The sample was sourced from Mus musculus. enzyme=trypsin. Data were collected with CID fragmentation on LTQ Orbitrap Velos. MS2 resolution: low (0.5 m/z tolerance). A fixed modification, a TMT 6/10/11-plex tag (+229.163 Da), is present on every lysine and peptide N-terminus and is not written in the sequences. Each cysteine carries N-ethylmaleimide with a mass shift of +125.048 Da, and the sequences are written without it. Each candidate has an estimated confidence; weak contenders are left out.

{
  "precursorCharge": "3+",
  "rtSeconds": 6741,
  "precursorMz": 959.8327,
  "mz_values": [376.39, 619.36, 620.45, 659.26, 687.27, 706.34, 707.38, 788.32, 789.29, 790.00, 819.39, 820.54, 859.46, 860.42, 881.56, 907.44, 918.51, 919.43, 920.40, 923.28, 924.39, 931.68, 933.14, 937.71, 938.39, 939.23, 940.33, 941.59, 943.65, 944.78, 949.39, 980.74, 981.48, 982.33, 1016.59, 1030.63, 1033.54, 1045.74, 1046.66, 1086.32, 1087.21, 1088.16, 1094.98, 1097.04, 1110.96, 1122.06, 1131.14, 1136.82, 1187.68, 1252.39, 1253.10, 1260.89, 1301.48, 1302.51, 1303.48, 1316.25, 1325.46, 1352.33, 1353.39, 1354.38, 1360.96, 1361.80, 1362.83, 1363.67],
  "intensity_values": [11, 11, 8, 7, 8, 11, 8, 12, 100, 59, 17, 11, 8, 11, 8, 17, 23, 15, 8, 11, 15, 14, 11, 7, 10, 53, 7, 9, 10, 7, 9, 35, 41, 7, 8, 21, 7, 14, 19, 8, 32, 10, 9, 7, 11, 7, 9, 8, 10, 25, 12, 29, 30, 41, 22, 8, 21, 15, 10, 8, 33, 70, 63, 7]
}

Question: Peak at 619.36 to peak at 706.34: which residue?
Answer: The observed gap, 86.98, agrees with the residue mass of serine (S), 87.03.

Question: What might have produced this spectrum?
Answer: EGGWEAVCDWKDVLSGGEK (firm)

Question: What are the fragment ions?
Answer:
376.39	y1
619.36	y4
659.26	b4
706.34	y5
788.32	b5
789.29	y10(2+)
819.39	y6
820.54	y6 isotope
859.46	b6
918.51	y7
919.43	y7 isotope
923.28	b11(2+)
980.74	b12(2+)
1033.54	y8
1045.74	y14(2+)
1301.48	b9

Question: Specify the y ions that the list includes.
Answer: y1, y4, y5, y6, y7, y8, y10 and y14.

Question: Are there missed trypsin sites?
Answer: 1 missed: after K11.